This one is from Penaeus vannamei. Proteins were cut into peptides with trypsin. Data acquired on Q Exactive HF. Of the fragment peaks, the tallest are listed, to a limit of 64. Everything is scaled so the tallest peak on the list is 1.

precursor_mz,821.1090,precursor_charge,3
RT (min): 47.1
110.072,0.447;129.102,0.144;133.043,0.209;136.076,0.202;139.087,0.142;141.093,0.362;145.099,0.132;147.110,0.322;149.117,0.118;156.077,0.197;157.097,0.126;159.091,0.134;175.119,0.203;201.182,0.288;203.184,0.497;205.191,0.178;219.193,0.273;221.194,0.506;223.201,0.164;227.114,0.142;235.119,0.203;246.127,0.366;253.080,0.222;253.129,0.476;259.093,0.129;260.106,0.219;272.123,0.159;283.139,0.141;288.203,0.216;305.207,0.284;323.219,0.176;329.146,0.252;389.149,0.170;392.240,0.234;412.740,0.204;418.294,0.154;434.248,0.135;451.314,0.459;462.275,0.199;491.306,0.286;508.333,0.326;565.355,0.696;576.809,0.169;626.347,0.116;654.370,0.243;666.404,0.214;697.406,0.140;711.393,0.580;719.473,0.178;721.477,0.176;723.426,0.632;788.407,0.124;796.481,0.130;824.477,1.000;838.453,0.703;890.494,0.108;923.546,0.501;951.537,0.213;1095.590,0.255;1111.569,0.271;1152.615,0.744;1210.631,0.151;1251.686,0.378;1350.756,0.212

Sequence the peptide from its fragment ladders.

The 3+ precursor at m/z 821.1090 corresponds to a neutral mass of 2460.305 Da.

Reading the y ions from the C-terminus, with water plus a proton (19.018) as the start:
y1 451.314: +432.296 = K(+304.21)
y2 508.333: +57.019 = G
y3 565.355: +57.022 = G
y4 666.404: +101.049 = T
y5 723.426: +57.022 = G
y6 838.453: +115.027 = D
y7 951.537: +113.084 = L/I
y8 1111.569: +160.032 = C(+57.02)
y9 1210.631: +99.062 = V
Spacing between the final y ion and MH+: 1250.68 = an unassigned stretch

b series read N-terminus first; origin at a proton (1.007):
b1 392.240: +391.233 = S with the terminal +304.21
b2 491.306: +99.066 = V
b3 654.370: +163.064 = Y
b4 711.393: +57.023 = G
b5 824.477: +113.084 = L/I
b6 923.546: +99.069 = V
b8 1095.590: +172.044 = perhaps D + G (order unknown)
b9 1152.615: +57.025 = G
b10 1251.686: +99.071 = V
b11 1350.756: +99.070 = V

Result: (itraq8)-SVYGLV[172.044]GVVC(cam)LDGTGGK(itraq8), incomplete where a mass is shown. Read L as L or I.

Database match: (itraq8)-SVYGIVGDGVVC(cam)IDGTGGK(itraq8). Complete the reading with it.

The gap of 172.044 is GD, calculated 172.048.
Its calculated mass is 2460.314 Da, and the precursor gives 2460.305.

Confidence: confident, 99%
Annotated peaks: 824.477 [b5] | 1152.615 [b9] | 838.453 [y6] | 565.355 [y3] | 723.426 [y5] | 711.393 [b4] | 923.546 [b6] | 451.314 [y1] | 1251.686 [b10] | 508.333 [y2] | 491.306 [b2] | 1111.569 [y8] | 1095.590 [b8] | 329.146 [VGDG internal] | 654.370 [b3] | 392.240 [b1] | 260.106 [VC(cam) internal] | 666.404 [y4] | 951.537 [y7] | 1350.756 [b11] | 133.043 [C(cam) immonium] | 136.076 [Y immonium] | 389.149 [C(cam)ID internal] | 272.123 [VGD internal] | 1210.631 [y9] | 129.102 [VG-CO internal] | 796.481 [a5] | 157.097 [VG internal]